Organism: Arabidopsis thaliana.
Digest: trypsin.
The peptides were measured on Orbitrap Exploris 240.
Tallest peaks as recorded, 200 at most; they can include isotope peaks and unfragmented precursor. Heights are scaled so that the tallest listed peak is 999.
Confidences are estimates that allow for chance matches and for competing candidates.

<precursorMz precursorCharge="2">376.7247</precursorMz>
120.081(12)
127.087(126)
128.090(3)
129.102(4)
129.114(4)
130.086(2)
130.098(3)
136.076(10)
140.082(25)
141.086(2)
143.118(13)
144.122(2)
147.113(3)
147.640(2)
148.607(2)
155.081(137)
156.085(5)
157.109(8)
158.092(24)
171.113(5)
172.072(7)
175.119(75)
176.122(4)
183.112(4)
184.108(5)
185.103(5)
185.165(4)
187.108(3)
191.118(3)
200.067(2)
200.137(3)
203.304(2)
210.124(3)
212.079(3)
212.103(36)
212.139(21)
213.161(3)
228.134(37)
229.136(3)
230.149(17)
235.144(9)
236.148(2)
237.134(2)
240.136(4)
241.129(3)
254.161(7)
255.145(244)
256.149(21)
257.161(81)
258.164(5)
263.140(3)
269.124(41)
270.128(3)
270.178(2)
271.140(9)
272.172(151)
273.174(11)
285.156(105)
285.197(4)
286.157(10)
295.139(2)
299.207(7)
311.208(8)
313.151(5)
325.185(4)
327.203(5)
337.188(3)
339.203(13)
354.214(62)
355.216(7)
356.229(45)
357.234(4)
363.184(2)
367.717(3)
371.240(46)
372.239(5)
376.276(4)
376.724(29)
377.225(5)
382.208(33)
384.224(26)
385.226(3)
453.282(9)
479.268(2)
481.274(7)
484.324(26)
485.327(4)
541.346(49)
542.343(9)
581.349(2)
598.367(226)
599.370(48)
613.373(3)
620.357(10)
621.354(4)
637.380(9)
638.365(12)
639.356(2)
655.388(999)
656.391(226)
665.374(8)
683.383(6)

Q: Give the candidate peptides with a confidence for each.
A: VANPVPR
Estimated confidence: fairly high, 85%
Next best: VANPPVR (very low, 5%)
The fragments do not clearly separate these candidates.

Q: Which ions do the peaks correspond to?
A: [(129.114, "imm(R)"), (143.118, "a2"), (144.122, "a2 13C"), (157.109, "y1-H2O"), (158.092, "y1-NH3"), (171.113, "b2"), (175.119, "y1"), (176.122, "y1 13C"), (254.161, "y2-H2O"), (255.145, "y2-NH3"), (256.149, "y2-NH3 13C"), (257.161, "a3"), (258.164, "a3 13C"), (272.172, "y2"), (273.174, "y2 13C"), (285.156, "b3"), (286.157, "b3 13C"), (354.214, "y3-NH3"), (355.216, "y3-NH3 13C"), (367.717, "precursor-H2O++"), (371.240, "y3"), (376.724, "precursor++"), (377.225, "precursor++ 13C"), (382.208, "b4"), (453.282, "a5"), (481.274, "b5")]

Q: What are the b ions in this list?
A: b2, b3, b4 and b5.

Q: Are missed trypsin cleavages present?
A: None.